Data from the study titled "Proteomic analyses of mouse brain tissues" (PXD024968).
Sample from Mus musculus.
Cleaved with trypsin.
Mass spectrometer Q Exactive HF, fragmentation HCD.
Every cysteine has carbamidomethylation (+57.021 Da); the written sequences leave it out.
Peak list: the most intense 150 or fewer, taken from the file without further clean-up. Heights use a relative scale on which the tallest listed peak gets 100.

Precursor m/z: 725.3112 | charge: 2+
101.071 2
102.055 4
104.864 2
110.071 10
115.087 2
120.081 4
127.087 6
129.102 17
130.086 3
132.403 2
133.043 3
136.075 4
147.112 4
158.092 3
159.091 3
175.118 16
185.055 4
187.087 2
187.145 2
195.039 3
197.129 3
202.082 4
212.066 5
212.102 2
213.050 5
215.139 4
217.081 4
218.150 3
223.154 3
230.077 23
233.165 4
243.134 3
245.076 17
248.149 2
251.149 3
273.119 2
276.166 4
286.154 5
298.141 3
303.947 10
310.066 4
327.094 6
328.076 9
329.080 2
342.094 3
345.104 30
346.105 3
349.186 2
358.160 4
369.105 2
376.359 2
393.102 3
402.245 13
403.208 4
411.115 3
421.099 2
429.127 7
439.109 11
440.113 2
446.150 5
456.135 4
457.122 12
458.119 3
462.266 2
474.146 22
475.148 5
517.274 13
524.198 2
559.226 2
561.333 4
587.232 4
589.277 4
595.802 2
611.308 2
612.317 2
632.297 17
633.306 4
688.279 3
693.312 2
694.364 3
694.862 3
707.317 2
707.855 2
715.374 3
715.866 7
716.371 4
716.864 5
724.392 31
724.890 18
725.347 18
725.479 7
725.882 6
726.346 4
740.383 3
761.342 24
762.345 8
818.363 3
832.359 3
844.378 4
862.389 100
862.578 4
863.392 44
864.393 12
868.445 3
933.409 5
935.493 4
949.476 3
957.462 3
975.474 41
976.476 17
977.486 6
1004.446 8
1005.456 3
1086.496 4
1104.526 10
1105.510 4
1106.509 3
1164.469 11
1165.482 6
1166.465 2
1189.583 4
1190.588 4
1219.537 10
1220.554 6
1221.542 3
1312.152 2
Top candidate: DNDEITEDDNIR isolated at M+1 (0.90)
Chemical formula: C56H89N17O28
Measured neutral mass: 1448.608 Da (M+1 peak)
Residues the ladder does not order: D1-N2, N10-I11
Labelled peaks:
102.055 → Imm-E
158.092 → y1-NH3
175.118 → y1
187.145 → int IT-CO
197.129 → int IT-H2O
202.082 → a2
212.066 → b2-H2O
213.050 → b2-NH3
215.139 → int IT
217.081 → int DE-CO
230.077 → b2
243.134 → int EI
245.076 → int DE
327.094 → b3-H2O
328.076 → b3-NH3
329.080 → b3-NH3 13C
345.104 → b3
346.105 → b3 13C
358.160 → int DEI
402.245 → y3
446.150 → a4
456.135 → b4-H2O
457.122 → b4-NH3
474.146 → b4
475.148 → b4 13C
517.274 → y4
587.232 → b5
632.297 → y5
633.306 → y5 13C
688.279 → b6
761.342 → y6
762.345 → y6 13C
844.378 → y7-H2O
862.389 → y7
863.392 → y7 13C
864.393 → y7 13C2
957.462 → y8-H2O
975.474 → y8
976.476 → y8 13C
977.486 → y8 13C2
1086.496 → y9-H2O
1104.526 → y9
1219.537 → y10